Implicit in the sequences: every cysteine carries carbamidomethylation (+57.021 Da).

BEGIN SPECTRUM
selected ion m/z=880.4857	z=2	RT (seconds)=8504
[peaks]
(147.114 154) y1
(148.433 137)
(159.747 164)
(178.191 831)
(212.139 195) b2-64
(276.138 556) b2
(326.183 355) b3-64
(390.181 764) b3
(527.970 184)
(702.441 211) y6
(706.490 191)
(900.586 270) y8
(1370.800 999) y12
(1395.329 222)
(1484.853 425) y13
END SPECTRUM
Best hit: M[Oxidation]KNPMLEVVSLLLEK [0.90]
Mods: oxidation on M1; Calculated mass: 1758.9624 Da; From protein: Lecithin retinol acyltransferase (LRAT, O95237); Location: 1-15; Neutral mass: 1758.957 Da; Residues the ladder does not order: M1-K2, P4-E7, S10-E14

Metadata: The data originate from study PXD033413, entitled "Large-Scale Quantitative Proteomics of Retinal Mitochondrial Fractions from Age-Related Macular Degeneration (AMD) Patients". The sample was sourced from Homo sapiens. Recorded for this sample: material: retinal pigment epithelium, organelle-enriched fraction; clinical group: no AMD (Minnesota Grading System stage 1). Digestion of the proteins employed trypsin. The instrument used was Orbitrap Fusion Lumos.